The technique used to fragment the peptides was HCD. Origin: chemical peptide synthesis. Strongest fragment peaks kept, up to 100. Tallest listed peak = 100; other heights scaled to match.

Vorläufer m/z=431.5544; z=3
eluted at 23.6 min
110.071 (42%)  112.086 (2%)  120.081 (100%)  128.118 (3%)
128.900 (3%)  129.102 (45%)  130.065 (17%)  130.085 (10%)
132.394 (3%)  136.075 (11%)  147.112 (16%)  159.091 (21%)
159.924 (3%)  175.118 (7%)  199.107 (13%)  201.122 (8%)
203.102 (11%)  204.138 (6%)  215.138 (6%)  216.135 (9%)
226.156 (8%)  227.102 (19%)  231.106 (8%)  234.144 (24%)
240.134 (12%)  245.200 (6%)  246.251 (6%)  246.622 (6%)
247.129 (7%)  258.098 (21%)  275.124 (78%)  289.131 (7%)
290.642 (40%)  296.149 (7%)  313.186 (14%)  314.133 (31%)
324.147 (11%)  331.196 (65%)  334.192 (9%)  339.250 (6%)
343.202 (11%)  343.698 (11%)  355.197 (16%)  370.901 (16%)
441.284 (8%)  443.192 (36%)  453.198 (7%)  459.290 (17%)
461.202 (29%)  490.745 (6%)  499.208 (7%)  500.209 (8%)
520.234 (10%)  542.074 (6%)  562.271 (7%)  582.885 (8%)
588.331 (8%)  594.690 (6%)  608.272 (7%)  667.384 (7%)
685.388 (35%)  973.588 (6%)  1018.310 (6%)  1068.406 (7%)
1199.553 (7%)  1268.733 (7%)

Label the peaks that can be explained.
y1 +K 147.11
y2 +S 234.14
y3 +P 331.20
y4 +K 459.29
y5 +E 588.33
y6 +P 685.39
y6(2+) 343.20
b2 +HH 275.12
b3 +W 461.20
b3(2+) 231.11
b4 +F 608.27
y1-H2O 129.10
y1-NH3 130.09
y2-H2O 216.14
y3-H2O 313.19
y4-H2O 441.28
y6-H2O 667.38
y6-H2O(2+) 334.19
b3-H2O 443.19
a2 247.13
int(PE-CO) 199.11
int(KP) 226.16
int(PE) 227.10
int(HW-CO) 296.15
int(HW) 324.15
int(PEK) 355.20
imm H 110.07
imm F 120.08
imm W 159.09

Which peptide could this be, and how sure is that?
HHWFPEKPSK
Estimated confidence: near certain, 99%
Alternative assignments: -

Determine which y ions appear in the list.
y1, y2, y3, y4, y5 and y6.

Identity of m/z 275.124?
What appears at m/z 275.124 is b2, namely the first 2 residues (HH), charge 1+.

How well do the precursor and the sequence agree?
The theoretical value, m/z 431.5560, yields a relative error of -3.7 ppm.